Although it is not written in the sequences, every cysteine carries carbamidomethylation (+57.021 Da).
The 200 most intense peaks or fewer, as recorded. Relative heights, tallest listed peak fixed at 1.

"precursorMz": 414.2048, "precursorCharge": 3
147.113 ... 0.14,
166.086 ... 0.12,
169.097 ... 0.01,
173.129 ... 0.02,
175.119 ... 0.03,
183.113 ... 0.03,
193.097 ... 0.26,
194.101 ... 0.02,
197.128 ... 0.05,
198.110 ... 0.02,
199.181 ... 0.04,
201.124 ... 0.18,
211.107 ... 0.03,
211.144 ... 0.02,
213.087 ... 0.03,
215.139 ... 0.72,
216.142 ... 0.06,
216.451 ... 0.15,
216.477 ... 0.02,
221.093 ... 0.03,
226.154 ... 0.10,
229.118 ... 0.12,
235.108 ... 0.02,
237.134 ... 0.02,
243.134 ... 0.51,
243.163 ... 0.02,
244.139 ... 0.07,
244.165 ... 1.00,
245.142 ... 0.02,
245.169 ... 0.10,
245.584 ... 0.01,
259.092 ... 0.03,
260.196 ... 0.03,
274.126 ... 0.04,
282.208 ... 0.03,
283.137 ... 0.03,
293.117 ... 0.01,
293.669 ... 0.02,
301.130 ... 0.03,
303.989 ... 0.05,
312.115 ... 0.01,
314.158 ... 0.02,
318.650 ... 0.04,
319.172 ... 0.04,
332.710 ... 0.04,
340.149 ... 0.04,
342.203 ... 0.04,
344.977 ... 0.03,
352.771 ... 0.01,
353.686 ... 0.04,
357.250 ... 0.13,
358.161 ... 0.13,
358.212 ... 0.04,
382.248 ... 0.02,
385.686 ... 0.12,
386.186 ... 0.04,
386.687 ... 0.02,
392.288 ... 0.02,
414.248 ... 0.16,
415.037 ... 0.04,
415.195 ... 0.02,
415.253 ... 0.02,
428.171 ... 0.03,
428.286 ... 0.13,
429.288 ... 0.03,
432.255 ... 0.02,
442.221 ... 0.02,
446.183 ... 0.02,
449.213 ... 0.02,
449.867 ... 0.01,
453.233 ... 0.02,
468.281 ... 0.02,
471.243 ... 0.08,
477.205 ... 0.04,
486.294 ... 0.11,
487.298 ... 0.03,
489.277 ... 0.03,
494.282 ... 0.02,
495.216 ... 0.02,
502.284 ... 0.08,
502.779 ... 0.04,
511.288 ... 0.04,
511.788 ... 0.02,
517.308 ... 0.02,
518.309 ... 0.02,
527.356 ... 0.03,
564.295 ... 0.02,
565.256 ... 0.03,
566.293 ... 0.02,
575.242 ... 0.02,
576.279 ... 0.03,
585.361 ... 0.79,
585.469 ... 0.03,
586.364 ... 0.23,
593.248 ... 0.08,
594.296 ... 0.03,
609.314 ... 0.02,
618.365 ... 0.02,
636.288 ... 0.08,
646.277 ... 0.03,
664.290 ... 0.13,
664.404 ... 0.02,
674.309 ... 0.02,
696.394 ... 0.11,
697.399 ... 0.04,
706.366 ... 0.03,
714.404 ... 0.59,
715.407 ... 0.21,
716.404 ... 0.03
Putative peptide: DLELPDVHM(ox)R
Estimated probability: 85%
PTMs: oxidation on M9
Elemental formula: C52H85N15O18S
Precursor mass error: +0.6 ppm
Intensity explained: 10%
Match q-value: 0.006
From protein: Polyhomeotic homolog 2 (PHC2, E1BFG7)
Protein positions: 787-796
Organism: Bos taurus
Observed mass: 1239.593 Da
Peaks accounted for:
* 201.12 = a(2)
* 358.16 = b(3)
* 385.69 = y(6)²⁺
* 229.12 = b(2)
* 471.24 = b(4)
* 353.69 = y(6)-CH4SO²⁺
* 340.15 = b(3)-H2O
* 386.19 = y(6)²⁺ iso1
* 175.12 = y(1)
* 706.37 = y(6)-CH4SO
* 211.11 = b(2)-H2O
* 494.28 = y(4)-CH4SO
* 609.31 = y(5)-CH4SO
* 453.23 = b(4)-H2O
* 442.22 = y(7)²⁺
* 386.69 = y(6)²⁺ iso2
Further peaks fit a co-eluting peptide: IEVEIPK (2+, m/z 414.25): y(1) 147.11, b(2) 243.13, y(2) 244.17, b(3) 342.20, y(3) 357.25, y(4) 486.29, y(5) 585.36, y(6) 714.40

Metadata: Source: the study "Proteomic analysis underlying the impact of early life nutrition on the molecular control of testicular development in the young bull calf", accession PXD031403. Derived from Bos taurus. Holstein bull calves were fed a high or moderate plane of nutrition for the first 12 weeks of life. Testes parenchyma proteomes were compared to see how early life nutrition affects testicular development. The sample: material: testes parenchyma. Protease: trypsin. Instrument: Q Exactive (fragmentation by HCD).